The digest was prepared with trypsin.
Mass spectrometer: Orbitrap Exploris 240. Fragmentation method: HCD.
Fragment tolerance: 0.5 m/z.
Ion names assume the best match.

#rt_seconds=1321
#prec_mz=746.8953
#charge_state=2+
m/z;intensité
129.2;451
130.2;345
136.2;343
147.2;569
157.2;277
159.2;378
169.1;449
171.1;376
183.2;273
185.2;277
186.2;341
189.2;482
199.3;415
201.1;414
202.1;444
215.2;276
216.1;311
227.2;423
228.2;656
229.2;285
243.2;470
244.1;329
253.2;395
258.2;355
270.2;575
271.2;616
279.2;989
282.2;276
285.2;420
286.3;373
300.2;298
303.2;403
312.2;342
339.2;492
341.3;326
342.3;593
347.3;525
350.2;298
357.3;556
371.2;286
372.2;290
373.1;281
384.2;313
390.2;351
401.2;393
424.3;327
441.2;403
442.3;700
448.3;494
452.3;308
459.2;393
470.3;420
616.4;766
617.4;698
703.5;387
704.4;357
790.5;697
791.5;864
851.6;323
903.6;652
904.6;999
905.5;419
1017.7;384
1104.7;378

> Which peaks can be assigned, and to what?
147.2 (y1 +K), 347.3 (y3 +SI), 448.3 (y4 +T), 616.4 (y6 +PA), 790.5 (y8 +SS), 903.6 (y9 +I), 452.3 (y9^2), 189.2 (b2 +ST), 303.2 (b3 +N), 390.2 (b4 +S), 129.2 (y1-H2O), 171.1 (b2-H2O), 285.2 (b3-H2O), 372.2 (b4-H2O), 459.2 (b5-H2O), 703.5 (y7 or b7)

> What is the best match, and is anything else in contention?
STNSSIISSPATSIK (99%)